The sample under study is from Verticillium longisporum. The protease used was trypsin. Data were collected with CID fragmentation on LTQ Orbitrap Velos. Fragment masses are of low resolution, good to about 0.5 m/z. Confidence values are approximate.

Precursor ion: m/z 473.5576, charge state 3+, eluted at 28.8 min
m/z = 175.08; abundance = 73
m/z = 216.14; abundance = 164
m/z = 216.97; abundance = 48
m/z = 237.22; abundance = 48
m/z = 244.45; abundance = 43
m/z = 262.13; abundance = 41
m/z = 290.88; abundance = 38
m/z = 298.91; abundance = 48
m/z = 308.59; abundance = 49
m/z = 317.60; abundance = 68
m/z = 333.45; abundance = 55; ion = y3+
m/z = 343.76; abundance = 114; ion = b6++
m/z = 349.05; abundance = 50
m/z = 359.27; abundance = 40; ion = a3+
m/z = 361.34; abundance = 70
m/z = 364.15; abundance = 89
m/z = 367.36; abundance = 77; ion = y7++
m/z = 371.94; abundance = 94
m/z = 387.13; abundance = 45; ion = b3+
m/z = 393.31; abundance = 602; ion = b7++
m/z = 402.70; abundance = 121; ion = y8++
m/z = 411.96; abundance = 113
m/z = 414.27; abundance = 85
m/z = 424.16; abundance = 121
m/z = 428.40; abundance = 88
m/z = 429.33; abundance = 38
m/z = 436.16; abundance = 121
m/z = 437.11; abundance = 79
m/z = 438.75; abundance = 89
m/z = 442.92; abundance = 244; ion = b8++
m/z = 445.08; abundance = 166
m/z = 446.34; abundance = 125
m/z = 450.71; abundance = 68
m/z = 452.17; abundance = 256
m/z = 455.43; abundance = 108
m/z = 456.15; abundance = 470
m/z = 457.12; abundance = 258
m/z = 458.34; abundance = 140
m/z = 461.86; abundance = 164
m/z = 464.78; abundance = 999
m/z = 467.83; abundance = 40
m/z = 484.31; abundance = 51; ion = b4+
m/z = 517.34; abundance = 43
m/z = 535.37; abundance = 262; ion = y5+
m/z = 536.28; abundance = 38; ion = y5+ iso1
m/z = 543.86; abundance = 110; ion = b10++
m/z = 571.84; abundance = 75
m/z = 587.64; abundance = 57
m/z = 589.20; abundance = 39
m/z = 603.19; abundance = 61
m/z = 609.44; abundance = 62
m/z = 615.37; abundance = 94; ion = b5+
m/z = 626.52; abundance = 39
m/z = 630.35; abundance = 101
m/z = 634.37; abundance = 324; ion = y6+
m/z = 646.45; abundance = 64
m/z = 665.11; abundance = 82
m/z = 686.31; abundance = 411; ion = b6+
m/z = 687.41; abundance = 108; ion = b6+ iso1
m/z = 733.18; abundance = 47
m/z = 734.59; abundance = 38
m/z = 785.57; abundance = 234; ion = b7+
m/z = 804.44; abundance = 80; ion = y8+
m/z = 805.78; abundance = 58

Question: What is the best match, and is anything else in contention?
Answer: RDDPMAVVDSDAK (confidence 0.99)

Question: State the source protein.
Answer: Patulin synthase like protein (HYQ45_008904, A0A8I2ZLD1), residues 599 to 611 (other genes whose proteins hold it: 2).